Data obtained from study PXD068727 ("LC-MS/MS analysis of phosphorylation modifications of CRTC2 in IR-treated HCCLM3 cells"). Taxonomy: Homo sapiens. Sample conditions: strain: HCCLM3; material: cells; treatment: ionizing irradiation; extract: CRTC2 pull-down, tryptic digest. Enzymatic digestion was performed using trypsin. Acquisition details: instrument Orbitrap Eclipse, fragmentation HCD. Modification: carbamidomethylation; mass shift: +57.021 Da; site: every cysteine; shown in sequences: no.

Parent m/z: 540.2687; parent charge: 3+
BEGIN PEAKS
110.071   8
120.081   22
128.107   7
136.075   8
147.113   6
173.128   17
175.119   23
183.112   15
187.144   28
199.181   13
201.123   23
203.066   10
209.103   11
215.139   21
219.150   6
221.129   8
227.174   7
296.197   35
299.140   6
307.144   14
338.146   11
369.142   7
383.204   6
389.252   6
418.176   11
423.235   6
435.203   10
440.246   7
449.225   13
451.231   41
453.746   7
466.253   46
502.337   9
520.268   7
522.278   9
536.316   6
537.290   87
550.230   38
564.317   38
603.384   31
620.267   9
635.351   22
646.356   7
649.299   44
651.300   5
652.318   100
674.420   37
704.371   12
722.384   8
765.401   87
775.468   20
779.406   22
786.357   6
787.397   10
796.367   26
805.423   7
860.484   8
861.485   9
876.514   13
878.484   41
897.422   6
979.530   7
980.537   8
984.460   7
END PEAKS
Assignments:
immonium H: 110.071
immonium F: 120.081
y1: 147.113
b2: 209.103
y2: 307.144
b3: 338.146
y3-NH3: 418.176
a4: 423.235
y3: 435.203
b4: 451.231
a5: 536.316
y4: 550.230
b5: 564.317
b6: 635.351
y5: 649.299
b7-H2O: 704.371
b7: 722.384
y6: 796.367
b8-H2O: 805.423
y7: 897.422
Match: HAELIASTFVDQCK (confidence 99%)
Formula: C70H111N19O23S
Precursor mass error: +1.3 ppm
Explained intensity: 29%
Bonds covered: 12 of 13
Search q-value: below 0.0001
Organism: Homo sapiens
Residues the ladder does not order: H1-A2